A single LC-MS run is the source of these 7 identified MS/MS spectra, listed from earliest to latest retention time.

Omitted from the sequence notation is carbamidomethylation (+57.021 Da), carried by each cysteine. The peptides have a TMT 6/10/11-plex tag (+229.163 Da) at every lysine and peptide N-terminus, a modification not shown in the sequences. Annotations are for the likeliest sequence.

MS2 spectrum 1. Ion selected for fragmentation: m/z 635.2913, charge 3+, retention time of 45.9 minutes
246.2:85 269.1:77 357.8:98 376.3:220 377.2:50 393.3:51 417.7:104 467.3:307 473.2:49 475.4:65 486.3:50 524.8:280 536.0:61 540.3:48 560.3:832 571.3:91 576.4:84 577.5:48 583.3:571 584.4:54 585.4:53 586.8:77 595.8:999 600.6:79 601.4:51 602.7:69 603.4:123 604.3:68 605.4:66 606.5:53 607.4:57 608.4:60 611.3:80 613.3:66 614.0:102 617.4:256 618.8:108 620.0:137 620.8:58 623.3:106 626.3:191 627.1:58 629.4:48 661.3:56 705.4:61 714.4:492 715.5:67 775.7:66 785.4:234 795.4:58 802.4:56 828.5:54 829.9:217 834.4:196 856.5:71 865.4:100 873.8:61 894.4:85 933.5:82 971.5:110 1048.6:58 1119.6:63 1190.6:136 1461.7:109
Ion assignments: {"583.3": "y4+", "714.4": "y5+ +M", "357.8": "y5++", "785.4": "y6+ +A", "393.3": "y6++", "971.5": "y7+ +W", "486.3": "y7++", "933.5": "b6+", "467.3": "b6++", "1119.6": "b7+ +W", "560.3": "b7++", "1190.6": "b8+ +A", "595.8": "b8++", "661.3": "b9++ +M", "865.4": "b12++ +NMY", "617.4": "b3-NH3+", "828.5": "b5-H2O+", "856.5": "b12-H2O++", "584.4": "y4+ isotope", "715.5": "y5+ isotope"}
Top candidate: MCLPDSWAMNMYR, probability 0.90
Mods: only the fixed ones
Protein's organism: Homo sapiens

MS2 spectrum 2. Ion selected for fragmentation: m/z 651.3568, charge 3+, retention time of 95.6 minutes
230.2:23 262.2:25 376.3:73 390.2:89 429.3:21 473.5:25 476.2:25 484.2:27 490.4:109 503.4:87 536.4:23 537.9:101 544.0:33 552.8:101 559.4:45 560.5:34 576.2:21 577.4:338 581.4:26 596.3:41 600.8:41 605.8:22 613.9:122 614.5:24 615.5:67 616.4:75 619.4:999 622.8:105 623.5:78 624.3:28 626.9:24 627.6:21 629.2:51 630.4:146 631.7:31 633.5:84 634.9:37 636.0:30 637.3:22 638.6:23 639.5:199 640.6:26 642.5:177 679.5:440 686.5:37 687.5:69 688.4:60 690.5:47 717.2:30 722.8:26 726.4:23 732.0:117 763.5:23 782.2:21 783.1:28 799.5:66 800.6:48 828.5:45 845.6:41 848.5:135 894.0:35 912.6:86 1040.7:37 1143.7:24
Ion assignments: {"376.3": "y1+ +K", "490.4": "y2+ +N", "577.4": "y3+ +S", "690.5": "y4+ +L", "552.8": "y8++", "623.5": "b3+ +M(+15.99)VF", "848.5": "b5+ +PQ", "537.9": "b7++ +PE", "581.4": "b8++ +S", "732.0": "b11++ +TLS", "559.4": "y3-H2O+", "622.8": "b9-H2O++", "679.5": "b10-H2O++", "624.3": "b3+ isotope"}
Top candidate: M(+15.99)VFPQPESTLSNK, probability 0.99
Mods: oxidation on M1
Protein's organism: Homo sapiens

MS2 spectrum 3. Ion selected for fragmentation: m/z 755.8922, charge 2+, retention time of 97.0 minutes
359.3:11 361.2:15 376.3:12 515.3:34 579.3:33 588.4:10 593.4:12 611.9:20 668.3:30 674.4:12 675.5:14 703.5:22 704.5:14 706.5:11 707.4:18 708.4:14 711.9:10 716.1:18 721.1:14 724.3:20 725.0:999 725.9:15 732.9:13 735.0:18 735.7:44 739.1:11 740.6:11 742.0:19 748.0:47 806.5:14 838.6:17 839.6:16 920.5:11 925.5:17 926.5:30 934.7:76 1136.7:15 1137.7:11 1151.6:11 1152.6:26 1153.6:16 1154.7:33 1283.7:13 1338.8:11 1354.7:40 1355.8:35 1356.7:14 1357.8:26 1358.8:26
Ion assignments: {"1152.6": "y10+", "1153.6": "y10+ isotope"}
Top candidate: ESFLMSPESVR, probability 0.90
Mods: only the fixed ones
Protein's organism: Homo sapiens

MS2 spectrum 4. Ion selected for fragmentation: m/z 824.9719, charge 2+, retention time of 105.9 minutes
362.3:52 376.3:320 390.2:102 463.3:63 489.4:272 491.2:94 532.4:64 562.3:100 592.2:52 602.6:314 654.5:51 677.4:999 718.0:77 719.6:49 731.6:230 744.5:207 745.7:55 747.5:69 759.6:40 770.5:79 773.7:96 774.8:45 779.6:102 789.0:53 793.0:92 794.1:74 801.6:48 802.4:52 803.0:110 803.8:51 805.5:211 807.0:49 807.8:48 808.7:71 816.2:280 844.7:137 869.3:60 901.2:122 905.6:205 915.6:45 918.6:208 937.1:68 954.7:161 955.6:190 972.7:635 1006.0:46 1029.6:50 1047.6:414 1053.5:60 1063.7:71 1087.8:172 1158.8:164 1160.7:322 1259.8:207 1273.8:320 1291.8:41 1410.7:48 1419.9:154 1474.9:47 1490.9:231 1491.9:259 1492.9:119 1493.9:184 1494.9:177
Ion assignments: {"376.3": "y1+ +K", "489.4": "y2+ +L", "602.6": "y3+ +I", "731.6": "y4+ +E", "844.7": "y5+ +L", "972.7": "y6+ +Q", "1087.8": "y7+ +D", "1158.8": "y8+ +A", "1259.8": "y9+ +T", "390.2": "b1+ +C", "491.2": "b2+ +T", "562.3": "b3+ +A", "677.4": "b4+ +D", "805.5": "b5+ +Q", "918.6": "b6+ +L", "1047.6": "b7+ +E", "1160.7": "b8+ +I", "1273.8": "b9+ +L", "954.7": "y6-H2O+", "955.6": "y6-NH3+", "1029.6": "b7-H2O+", "362.3": "a1+", "463.3": "a2+", "816.2": "precursor-H2O++"}
Top candidate: CTADQLEILK, probability 0.99
Mods: only the fixed ones
Protein's organism: Homo sapiens

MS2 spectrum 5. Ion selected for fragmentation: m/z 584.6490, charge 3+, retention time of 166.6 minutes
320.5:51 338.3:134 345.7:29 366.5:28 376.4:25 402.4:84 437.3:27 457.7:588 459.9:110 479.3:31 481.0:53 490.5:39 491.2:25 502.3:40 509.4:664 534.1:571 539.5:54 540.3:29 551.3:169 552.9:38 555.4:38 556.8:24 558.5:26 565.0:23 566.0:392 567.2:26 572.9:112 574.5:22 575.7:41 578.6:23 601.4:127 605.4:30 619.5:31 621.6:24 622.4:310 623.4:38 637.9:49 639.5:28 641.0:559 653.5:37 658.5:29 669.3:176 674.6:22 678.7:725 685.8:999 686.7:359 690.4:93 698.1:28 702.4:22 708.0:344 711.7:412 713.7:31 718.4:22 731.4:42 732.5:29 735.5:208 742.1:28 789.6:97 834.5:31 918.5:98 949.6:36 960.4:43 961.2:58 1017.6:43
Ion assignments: {"338.3": "y2+ +YR", "437.3": "y3+ +V", "551.3": "y4+ +N", "622.4": "y5+ +A", "735.5": "y6+ +L", "834.5": "y7+ +V", "949.6": "y8+ +D", "619.5": "b4+", "690.4": "b5+ +A", "402.4": "b6++ +L", "918.5": "b7+ +D", "459.9": "b7++", "1017.6": "b8+ +V", "509.4": "b8++", "566.0": "b9++ +L", "708.0": "b12++ +ANV", "789.6": "b13++ +Y", "605.4": "y5-NH3+", "718.4": "y6-NH3+", "601.4": "b4-H2O+ or b10++", "623.4": "y5+ isotope"}
Top candidate: CSAAALDVLANVYR, probability 0.99
Mods: only the fixed ones
Protein's organism: Homo sapiens

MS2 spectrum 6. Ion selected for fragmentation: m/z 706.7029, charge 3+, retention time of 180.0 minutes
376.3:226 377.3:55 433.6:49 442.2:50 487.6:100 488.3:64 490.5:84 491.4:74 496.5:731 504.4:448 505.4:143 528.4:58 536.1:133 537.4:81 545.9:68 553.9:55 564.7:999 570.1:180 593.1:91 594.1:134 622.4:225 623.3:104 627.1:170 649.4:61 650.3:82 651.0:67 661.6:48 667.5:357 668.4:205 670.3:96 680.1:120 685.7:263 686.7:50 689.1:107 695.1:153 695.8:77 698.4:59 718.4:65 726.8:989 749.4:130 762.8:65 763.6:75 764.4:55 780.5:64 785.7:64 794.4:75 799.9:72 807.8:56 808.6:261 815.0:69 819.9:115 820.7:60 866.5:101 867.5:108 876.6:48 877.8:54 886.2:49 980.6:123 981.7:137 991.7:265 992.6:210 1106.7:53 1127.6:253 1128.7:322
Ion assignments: {"376.3": "y1+ +K", "504.4": "y2+ +Q", "667.5": "y3+ +Y", "780.5": "y4+ +L", "991.7": "y6+ +PN", "496.5": "y6++", "570.1": "y7++ +M(+15.99)", "627.1": "y8++ +N", "749.4": "y10++ +PF", "622.4": "b3+ +FMN", "866.5": "b5+ +PF", "980.6": "b6+ +N", "1127.6": "b7+ +M(+15.99)", "564.7": "b7++", "726.8": "b10++ +PNL", "649.4": "y3-H2O+", "876.6": "y5-H2O+", "505.4": "y2+ isotope", "623.3": "b3+ isotope", "668.4": "y3+ isotope", "992.6": "y6+ isotope"}
Top candidate: FMNPFNM(+15.99)PNLYQK, probability 0.99
Mods: oxidation on M7
Protein's organism: Homo sapiens

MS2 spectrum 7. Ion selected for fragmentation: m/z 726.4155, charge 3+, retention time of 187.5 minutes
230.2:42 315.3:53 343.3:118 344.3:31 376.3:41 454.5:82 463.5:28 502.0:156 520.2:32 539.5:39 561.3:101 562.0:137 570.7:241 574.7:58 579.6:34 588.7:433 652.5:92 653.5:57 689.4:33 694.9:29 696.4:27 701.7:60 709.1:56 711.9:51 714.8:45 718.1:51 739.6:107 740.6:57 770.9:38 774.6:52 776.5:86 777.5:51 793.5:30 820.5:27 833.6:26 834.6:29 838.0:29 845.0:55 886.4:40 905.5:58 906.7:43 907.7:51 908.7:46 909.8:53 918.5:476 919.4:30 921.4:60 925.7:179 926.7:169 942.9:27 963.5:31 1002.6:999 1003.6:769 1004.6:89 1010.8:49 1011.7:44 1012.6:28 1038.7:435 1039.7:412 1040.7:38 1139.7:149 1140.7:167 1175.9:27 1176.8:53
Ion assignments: {"561.3": "y5+", "689.4": "y6+ +Q", "776.5": "y7+ +S", "905.5": "y8+ +E", "1002.6": "y9+ +P", "502.0": "y9++", "1139.7": "y10+ +H", "570.7": "y10++", "343.3": "b1+ +I", "539.5": "b3+ +PV", "652.5": "b4+ +L", "739.6": "b5+ +S", "925.7": "b6+ +W", "1038.7": "b7+ +I", "1175.9": "b8+ +H", "588.7": "b8++", "907.7": "b6-H2O+", "315.3": "a1+", "1010.8": "a7+", "740.6": "b5+ isotope", "777.5": "y7+ isotope", "906.7": "y8+ isotope", "1003.6": "y9+ isotope"}
Top candidate: IPVLSWIHPESQATITR, probability 0.99
Mods: only the fixed ones
Protein's organism: Homo sapiens

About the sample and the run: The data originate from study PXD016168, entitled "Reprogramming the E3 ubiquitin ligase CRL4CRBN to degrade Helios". The sample was prepared from Homo sapiens. The study develops small-molecule molecular glues that reprogram the CRL4-CRBN E3 ligase to degrade the Treg transcription factor Helios. Global proteomics in Jurkat cells treated with DMSO (triplicate) or 1 µM of compound ALV1 or ALV2 for 4 hours assesses degradation selectivity, with all conditions multiplexed in one TMT 11-plex pool analysed as 24 fractions. Recorded for this sample: run type: fraction series; strain: Jurkat; material: cells; health: T-cell acute lymphoblastic leukemia cell line; time: 4 hours; tmt channels: vehicle (DMSO) x3, ALV1 1 µM, ALV2 1 µM; fraction: 16. Digestion: trypsin. Note that the data were acquired on Orbitrap Fusion Lumos with CID fragmentation. MS2 resolution: low (0.5 m/z tolerance).